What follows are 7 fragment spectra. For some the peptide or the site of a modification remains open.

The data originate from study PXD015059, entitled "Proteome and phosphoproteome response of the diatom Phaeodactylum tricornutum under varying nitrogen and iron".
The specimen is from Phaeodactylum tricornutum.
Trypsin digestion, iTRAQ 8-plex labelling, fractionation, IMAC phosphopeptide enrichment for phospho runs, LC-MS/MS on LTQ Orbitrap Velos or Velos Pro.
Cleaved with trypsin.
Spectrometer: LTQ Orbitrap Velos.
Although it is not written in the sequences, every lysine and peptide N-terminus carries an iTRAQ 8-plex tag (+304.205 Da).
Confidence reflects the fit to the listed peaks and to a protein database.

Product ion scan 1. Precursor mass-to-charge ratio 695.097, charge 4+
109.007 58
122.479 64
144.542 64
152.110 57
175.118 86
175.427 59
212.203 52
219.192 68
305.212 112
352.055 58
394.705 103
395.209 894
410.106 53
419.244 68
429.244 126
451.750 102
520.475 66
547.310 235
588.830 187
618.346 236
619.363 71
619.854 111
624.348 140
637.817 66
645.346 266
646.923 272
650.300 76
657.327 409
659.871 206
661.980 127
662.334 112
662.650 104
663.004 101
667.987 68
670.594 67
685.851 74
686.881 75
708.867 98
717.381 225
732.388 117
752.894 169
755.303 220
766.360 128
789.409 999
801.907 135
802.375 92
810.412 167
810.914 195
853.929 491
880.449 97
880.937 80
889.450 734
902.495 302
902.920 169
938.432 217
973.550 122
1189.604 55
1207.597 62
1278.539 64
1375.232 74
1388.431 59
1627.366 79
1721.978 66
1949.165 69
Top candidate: NGAANGIASDADAASKPTGASS(+79.97)R, 0.50 or NGAANGIASDADAASKPTGAS(+79.97)SR, 0.35 or NGAANGIASDADAASKPT(+79.97)GASSR, 0.15
The site of the modification is ambiguous.
Annotation (first sequence):
109.007 58 unassigned
122.479 64 unassigned
144.542 64 unassigned
152.110 57 unassigned
175.118 86 y1
175.427 59 unassigned
212.203 52 unassigned
219.192 68 unassigned
305.212 112 cleaved tag
352.055 58 unassigned
394.705 103 unassigned
395.209 894 unassigned
410.106 53 unassigned
419.244 68 unassigned
429.244 126 unassigned
451.750 102 unassigned
520.475 66 unassigned
547.310 235 b3
588.830 187 y9-H3PO4++
618.346 236 b4
619.363 71 unassigned
619.854 111 unassigned
624.348 140 y10-H3PO4++
637.817 66 y9++
645.346 266 unassigned
646.923 272 unassigned
650.300 76 unassigned
657.327 409 y7-H3PO4
659.871 206 y11-H3PO4++
661.980 127 unassigned
662.334 112 unassigned
662.650 104 unassigned
663.004 101 unassigned
667.987 68 unassigned
670.594 67 prec-H3PO4++++
685.851 74 unassigned
686.881 75 unassigned
708.867 98 y11++
717.381 225 y12-H3PO4++
732.388 117 b5
752.894 169 y13-H3PO4++
755.303 220 y7
766.360 128 y12++
789.409 999 b6
801.907 135 unassigned
802.375 92 unassigned
810.412 167 y14-H3PO4++
810.914 195 y14-H3PO4++ 13C
853.929 491 y15-H3PO4++
880.449 97 unassigned
880.937 80 unassigned
889.450 734 y16-H3PO4++
902.495 302 b7
902.920 169 y15++
938.432 217 y16++
973.550 122 unassigned
1189.604 55 unassigned
1207.597 62 unassigned
1278.539 64 unassigned
1375.232 74 unassigned
1388.431 59 unassigned
1627.366 79 unassigned
1721.978 66 unassigned
1949.165 69 unassigned

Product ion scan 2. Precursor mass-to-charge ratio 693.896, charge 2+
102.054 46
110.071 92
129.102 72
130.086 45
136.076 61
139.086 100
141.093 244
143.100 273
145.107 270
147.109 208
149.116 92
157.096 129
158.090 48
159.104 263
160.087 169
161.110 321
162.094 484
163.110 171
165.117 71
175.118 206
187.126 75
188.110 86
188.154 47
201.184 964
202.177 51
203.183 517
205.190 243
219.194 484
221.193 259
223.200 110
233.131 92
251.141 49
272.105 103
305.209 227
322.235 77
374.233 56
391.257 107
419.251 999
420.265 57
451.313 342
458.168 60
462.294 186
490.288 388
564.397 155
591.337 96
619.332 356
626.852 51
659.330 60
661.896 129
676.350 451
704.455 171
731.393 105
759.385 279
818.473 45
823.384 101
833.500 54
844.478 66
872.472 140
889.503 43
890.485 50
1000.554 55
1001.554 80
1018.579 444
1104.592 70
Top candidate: NAEGM(+15.99)LK, 0.99
Annotation:
102.054 46 E immonium
110.071 92 unassigned
129.102 72 unassigned
130.086 45 unassigned
136.076 61 unassigned
139.086 100 unassigned
141.093 244 unassigned
143.100 273 unassigned
145.107 270 unassigned
147.109 208 unassigned
149.116 92 unassigned
157.096 129 unassigned
158.090 48 unassigned
159.104 263 unassigned
160.087 169 unassigned
161.110 321 unassigned
162.094 484 unassigned
163.110 171 unassigned
165.117 71 unassigned
175.118 206 unassigned
187.126 75 unassigned
188.110 86 unassigned
188.154 47 unassigned
201.184 964 unassigned
202.177 51 unassigned
203.183 517 unassigned
205.190 243 unassigned
219.194 484 unassigned
221.193 259 unassigned
223.200 110 unassigned
233.131 92 unassigned
251.141 49 unassigned
272.105 103 unassigned
305.209 227 cleaved tag
322.235 77 unassigned
374.233 56 unassigned
391.257 107 a1
419.251 999 b1
420.265 57 unassigned
451.313 342 y1
458.168 60 unassigned
462.294 186 a2
490.288 388 b2
564.397 155 y2
591.337 96 a3
619.332 356 b3
626.852 51 unassigned
659.330 60 b4-NH3
661.896 129 prec-CH4SO++
676.350 451 b4
704.455 171 y4-CH4SO
731.393 105 unassigned
759.385 279 b5-CH4SO
818.473 45 unassigned
823.384 101 b5
833.500 54 y5-CH4SO
844.478 66 unassigned
872.472 140 b6-CH4SO
889.503 43 unassigned
890.485 50 unassigned
1000.554 55 unassigned
1001.554 80 unassigned
1018.579 444 unassigned
1104.592 70 unassigned

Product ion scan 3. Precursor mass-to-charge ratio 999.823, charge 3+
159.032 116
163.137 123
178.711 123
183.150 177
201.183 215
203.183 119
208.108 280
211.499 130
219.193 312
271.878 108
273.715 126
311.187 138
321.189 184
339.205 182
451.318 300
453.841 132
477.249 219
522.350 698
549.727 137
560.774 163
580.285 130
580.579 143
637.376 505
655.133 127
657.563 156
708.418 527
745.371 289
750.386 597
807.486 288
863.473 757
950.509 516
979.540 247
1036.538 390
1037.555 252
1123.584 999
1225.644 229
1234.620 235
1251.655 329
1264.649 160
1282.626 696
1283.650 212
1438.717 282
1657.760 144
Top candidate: TETNISSTSGSS(+79.97)PLQSGGDVADAK, 0.65 or TETNISSTS(+79.97)GSSPLQSGGDVADAK, 0.15 or TETNISSTSGS(+79.97)SPLQSGGDVADAK, 0.10 or TETNISST(+79.97)SGSSPLQSGGDVADAK, 0.10
The site of the modification is ambiguous.
Annotation (first sequence):
159.032 116 unassigned
163.137 123 unassigned
178.711 123 unassigned
183.150 177 unassigned
201.183 215 unassigned
203.183 119 unassigned
208.108 280 unassigned
211.499 130 unassigned
219.193 312 unassigned
271.878 108 unassigned
273.715 126 unassigned
311.187 138 unassigned
321.189 184 unassigned
339.205 182 int. PLQ
451.318 300 y1
453.841 132 unassigned
477.249 219 unassigned
522.350 698 y2
549.727 137 unassigned
560.774 163 unassigned
580.285 130 unassigned
580.579 143 unassigned
637.376 505 y3
655.133 127 unassigned
657.563 156 unassigned
708.418 527 y4
745.371 289 unassigned
750.386 597 b4
807.486 288 y5
863.473 757 b5
950.509 516 b6
979.540 247 y7
1036.538 390 y8
1037.555 252 b7
1123.584 999 y9
1225.644 229 b9
1234.620 235 y10-NH3
1251.655 329 y10
1264.649 160 b10-H2O
1282.626 696 b10
1283.650 212 unassigned
1438.717 282 b12-H3PO4
1657.760 144 unassigned

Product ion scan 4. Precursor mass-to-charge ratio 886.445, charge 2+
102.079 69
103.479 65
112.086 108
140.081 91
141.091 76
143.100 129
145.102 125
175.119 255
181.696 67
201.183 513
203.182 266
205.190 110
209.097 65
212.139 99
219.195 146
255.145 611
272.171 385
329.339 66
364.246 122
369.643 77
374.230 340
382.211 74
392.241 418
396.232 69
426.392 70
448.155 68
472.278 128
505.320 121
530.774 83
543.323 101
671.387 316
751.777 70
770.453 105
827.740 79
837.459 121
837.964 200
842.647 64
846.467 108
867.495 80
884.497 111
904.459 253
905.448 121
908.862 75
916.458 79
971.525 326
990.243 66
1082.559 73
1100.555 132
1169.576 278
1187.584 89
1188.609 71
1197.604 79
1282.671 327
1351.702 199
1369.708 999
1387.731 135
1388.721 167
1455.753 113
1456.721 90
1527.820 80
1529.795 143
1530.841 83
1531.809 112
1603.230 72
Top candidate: SLS(+79.97)ESNVGAASLPR, 0.98
Annotation:
102.079 69 unassigned
103.479 65 unassigned
112.086 108 R-NH3 immonium
140.081 91 unassigned
141.091 76 unassigned
143.100 129 unassigned
145.102 125 unassigned
175.119 255 y1
181.696 67 unassigned
201.183 513 unassigned
203.182 266 unassigned
205.190 110 unassigned
209.097 65 unassigned
212.139 99 unassigned
219.195 146 unassigned
255.145 611 y2-NH3
272.171 385 y2
329.339 66 unassigned
364.246 122 a1
369.643 77 unassigned
374.230 340 unassigned
382.211 74 unassigned
392.241 418 b1
396.232 69 unassigned
426.392 70 unassigned
448.155 68 unassigned
472.278 128 unassigned
505.320 121 b2
530.774 83 unassigned
543.323 101 y5
671.387 316 y7
751.777 70 unassigned
770.453 105 y8
827.740 79 unassigned
837.459 121 prec-H3PO4++
837.964 200 prec-H3PO4++ 13C
842.647 64 unassigned
846.467 108 unassigned
867.495 80 unassigned
884.497 111 y9
904.459 253 b6-H3PO4
905.448 121 unassigned
908.862 75 unassigned
916.458 79 unassigned
971.525 326 y10
990.243 66 unassigned
1082.559 73 y11-H2O
1100.555 132 y11
1169.576 278 y12-H3PO4
1187.584 89 unassigned
1188.609 71 unassigned
1197.604 79 unassigned
1282.671 327 y13-H3PO4
1351.702 199 unassigned
1369.708 999 unassigned
1387.731 135 unassigned
1388.721 167 unassigned
1455.753 113 unassigned
1456.721 90 unassigned
1527.820 80 unassigned
1529.795 143 unassigned
1530.841 83 unassigned
1531.809 112 unassigned
1603.230 72 unassigned

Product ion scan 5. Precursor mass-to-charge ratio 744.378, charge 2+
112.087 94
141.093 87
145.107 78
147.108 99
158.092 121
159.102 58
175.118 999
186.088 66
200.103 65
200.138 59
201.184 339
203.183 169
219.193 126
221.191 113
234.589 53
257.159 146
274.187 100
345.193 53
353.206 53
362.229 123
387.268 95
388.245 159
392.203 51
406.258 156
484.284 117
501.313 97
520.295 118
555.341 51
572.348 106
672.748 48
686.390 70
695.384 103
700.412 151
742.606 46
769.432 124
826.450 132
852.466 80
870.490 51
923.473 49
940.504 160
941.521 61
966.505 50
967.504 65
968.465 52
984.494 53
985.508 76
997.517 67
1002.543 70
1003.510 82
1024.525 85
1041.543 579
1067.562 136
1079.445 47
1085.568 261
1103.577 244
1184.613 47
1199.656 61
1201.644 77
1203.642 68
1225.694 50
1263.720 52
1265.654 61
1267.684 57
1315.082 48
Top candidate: TNTS(+79.97)QANLVR, 0.95 or TNT(+79.97)SQANLVR, 0.05
The site of the modification is ambiguous.
Annotation (first sequence):
112.087 94 R-NH3 immonium
141.093 87 unassigned
145.107 78 unassigned
147.108 99 unassigned
158.092 121 y1-NH3
159.102 58 unassigned
175.118 999 y1
186.088 66 unassigned
200.103 65 unassigned
200.138 59 unassigned
201.184 339 unassigned
203.183 169 unassigned
219.193 126 unassigned
221.191 113 unassigned
234.589 53 unassigned
257.159 146 y2-NH3
274.187 100 y2
345.193 53 unassigned
353.206 53 unassigned
362.229 123 unassigned
387.268 95 y3
388.245 159 unassigned
392.203 51 unassigned
406.258 156 b1
484.284 117 y4-NH3
501.313 97 y4
520.295 118 b2
555.341 51 unassigned
572.348 106 y5
672.748 48 unassigned
686.390 70 unassigned
695.384 103 prec-H3PO4++
700.412 151 y6
742.606 46 unassigned
769.432 124 y7-H3PO4
826.450 132 unassigned
852.466 80 unassigned
870.490 51 y8-H3PO4
923.473 49 unassigned
940.504 160 unassigned
941.521 61 unassigned
966.505 50 unassigned
967.504 65 unassigned
968.465 52 y8
984.494 53 unassigned
985.508 76 unassigned
997.517 67 unassigned
1002.543 70 unassigned
1003.510 82 b7-H3PO4
1024.525 85 unassigned
1041.543 579 unassigned
1067.562 136 unassigned
1079.445 47 unassigned
1085.568 261 unassigned
1103.577 244 unassigned
1184.613 47 unassigned
1199.656 61 unassigned
1201.644 77 unassigned
1203.642 68 unassigned
1225.694 50 unassigned
1263.720 52 unassigned
1265.654 61 unassigned
1267.684 57 unassigned
1315.082 48 unassigned

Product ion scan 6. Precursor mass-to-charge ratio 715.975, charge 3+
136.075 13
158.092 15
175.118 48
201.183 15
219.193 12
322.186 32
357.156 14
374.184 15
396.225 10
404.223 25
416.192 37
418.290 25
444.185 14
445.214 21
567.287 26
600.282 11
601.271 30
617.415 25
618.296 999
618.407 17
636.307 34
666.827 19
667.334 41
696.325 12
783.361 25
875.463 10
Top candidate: LSSGSTS(+79.97)DDESEYAASR, 0.25 or LSSGS(+79.97)TSDDESEYAASR, 0.20 or LS(+79.97)SGSTSDDESEYAASR, 0.15 or LSS(+79.97)GSTSDDESEYAASR, 0.15
The site of the modification is ambiguous.
Annotation (first sequence):
136.075 13 Y immonium
158.092 15 y1-NH3
175.118 48 y1
201.183 15 unassigned
219.193 12 unassigned
322.186 32 unassigned
357.156 14 unassigned
374.184 15 unassigned
396.225 10 unassigned
404.223 25 y4
416.192 37 unassigned
418.290 25 b1
444.185 14 unassigned
445.214 21 unassigned
567.287 26 y5
600.282 11 unassigned
601.271 30 unassigned
617.415 25 unassigned
618.296 999 unassigned
618.407 17 unassigned
636.307 34 unassigned
666.827 19 unassigned
667.334 41 unassigned
696.325 12 y6
783.361 25 y7
875.463 10 unassigned

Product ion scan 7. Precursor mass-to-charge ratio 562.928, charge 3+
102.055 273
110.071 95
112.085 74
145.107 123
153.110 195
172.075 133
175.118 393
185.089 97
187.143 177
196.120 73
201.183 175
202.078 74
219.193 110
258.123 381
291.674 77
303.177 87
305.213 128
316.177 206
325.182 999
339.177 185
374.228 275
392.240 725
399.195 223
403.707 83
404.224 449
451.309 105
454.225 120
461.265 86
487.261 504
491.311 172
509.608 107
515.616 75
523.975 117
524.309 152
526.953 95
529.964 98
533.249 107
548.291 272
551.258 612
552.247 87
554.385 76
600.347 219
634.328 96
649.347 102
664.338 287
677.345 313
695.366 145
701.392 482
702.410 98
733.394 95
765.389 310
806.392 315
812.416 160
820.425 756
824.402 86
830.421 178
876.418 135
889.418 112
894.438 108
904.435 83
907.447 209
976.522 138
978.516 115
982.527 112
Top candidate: SSS(+79.97)FETLM(+15.99)TQR, 0.50 or SS(+79.97)SFETLM(+15.99)TQR, 0.40 or S(+79.97)SSFETLM(+15.99)TQR, 0.05
The site of the modification is ambiguous.
Annotation (first sequence):
102.055 273 E immonium
110.071 95 unassigned
112.085 74 R-NH3 immonium
145.107 123 unassigned
153.110 195 unassigned
172.075 133 unassigned
175.118 393 y1
185.089 97 unassigned
187.143 177 unassigned
196.120 73 unassigned
201.183 175 unassigned
202.078 74 unassigned
219.193 110 unassigned
258.123 381 unassigned
291.674 77 unassigned
303.177 87 y2
305.213 128 cleaved tag
316.177 206 unassigned
325.182 999 unassigned
339.177 185 unassigned
374.228 275 unassigned
392.240 725 b1
399.195 223 unassigned
403.707 83 unassigned
404.224 449 y3
451.309 105 unassigned
454.225 120 unassigned
461.265 86 b2-H2O
487.261 504 y4-CH4SO
491.311 172 unassigned
509.608 107 unassigned
515.616 75 unassigned
523.975 117 unassigned
524.309 152 unassigned
526.953 95 unassigned
529.964 98 unassigned
533.249 107 y4-H2O
548.291 272 b3-H3PO4
551.258 612 y4
552.247 87 unassigned
554.385 76 unassigned
600.347 219 y5-CH4SO
634.328 96 unassigned
649.347 102 unassigned
664.338 287 y5
677.345 313 unassigned
695.366 145 b4-H3PO4
701.392 482 y6-CH4SO
702.410 98 unassigned
733.394 95 unassigned
765.389 310 y6
806.392 315 unassigned
812.416 160 unassigned
820.425 756 unassigned
824.402 86 b5-H3PO4
830.421 178 unassigned
876.418 135 y7-H2O
889.418 112 unassigned
894.438 108 y7
904.435 83 unassigned
907.447 209 unassigned
976.522 138 unassigned
978.516 115 unassigned
982.527 112 unassigned